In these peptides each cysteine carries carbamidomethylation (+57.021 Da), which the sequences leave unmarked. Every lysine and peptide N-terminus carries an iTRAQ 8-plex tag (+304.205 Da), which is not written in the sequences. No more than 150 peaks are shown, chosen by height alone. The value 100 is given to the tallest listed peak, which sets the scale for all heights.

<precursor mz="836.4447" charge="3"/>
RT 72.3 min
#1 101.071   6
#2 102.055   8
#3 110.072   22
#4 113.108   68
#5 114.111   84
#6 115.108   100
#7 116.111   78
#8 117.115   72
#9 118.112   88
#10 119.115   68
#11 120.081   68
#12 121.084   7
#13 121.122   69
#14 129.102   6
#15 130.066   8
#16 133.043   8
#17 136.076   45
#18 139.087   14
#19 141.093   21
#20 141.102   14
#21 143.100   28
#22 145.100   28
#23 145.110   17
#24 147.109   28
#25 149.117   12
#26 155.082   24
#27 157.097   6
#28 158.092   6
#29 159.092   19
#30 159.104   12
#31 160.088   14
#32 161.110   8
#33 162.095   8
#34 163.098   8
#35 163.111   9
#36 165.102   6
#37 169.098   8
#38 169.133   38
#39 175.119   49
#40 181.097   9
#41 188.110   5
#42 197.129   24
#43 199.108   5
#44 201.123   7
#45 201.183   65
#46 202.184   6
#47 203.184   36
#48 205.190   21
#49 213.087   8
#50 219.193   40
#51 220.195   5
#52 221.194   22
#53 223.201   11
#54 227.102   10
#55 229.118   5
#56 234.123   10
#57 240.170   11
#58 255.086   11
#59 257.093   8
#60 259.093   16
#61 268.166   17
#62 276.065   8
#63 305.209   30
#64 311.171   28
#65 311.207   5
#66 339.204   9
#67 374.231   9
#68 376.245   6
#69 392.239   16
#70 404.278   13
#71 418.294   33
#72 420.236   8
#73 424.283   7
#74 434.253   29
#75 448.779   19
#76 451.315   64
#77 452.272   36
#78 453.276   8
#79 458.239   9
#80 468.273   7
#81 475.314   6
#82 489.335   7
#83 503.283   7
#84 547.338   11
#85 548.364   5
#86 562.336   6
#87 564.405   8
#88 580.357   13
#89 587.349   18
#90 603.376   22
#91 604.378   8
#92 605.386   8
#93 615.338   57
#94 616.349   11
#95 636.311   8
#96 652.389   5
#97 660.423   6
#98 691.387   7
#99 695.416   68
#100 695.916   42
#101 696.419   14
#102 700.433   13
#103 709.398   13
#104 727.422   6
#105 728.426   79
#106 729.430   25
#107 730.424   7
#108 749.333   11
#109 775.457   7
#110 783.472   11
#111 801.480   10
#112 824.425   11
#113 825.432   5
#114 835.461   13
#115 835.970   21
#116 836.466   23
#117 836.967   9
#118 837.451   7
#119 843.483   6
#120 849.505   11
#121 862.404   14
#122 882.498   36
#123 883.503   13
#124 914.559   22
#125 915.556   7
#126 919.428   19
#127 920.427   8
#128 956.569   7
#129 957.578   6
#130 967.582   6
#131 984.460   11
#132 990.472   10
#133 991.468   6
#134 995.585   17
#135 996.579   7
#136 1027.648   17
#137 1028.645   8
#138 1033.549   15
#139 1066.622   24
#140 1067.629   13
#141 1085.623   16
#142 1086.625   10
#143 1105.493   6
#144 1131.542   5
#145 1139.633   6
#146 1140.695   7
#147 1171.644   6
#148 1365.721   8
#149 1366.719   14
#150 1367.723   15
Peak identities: 175.12 y1 +R, 636.31 y5, 862.40 y7 +PE, 919.43 y8 +G, 990.47 y9 +A, 1105.49 y10 +D, 418.29 b1 +I, 475.31 b2 +G, 603.38 b3 +Q, 700.43 b4 +P, 801.48 b5 +T, 914.56 b6 +L, 1027.65 b7 +L, 158.09 y1-NH3, 783.47 b5-H2O, 101.07 immonium Q, 102.06 immonium E, 136.08 immonium Y, 113.11 tag reporter, 114.11 tag reporter, 115.11 tag reporter, 116.11 tag reporter, 117.12 tag reporter, 118.11 tag reporter, 119.12 tag reporter, 121.12 tag reporter, 604.38 b3 13C, 915.56 b6 13C, 920.43 y8 13C, 991.47 y9 13C, 1028.65 b7 13C
Peptide call: IGQPTLLLYVDAGPETMTQR
Estimated confidence: 0.90
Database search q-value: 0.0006; From protein: Adenylate kinase isoenzyme 1 (AK1, P00568); Organism: Homo sapiens; Residues whose order the peaks leave open: L8-V10, P14-E15, T16-Q19

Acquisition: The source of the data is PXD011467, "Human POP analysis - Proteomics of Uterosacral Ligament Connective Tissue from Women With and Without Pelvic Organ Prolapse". Sample organism: Homo sapiens. The sample: material: uterosacral ligament connective tissue. Protein cleavage by trypsin. The mass spectrometer used for acquisition was Q Exactive.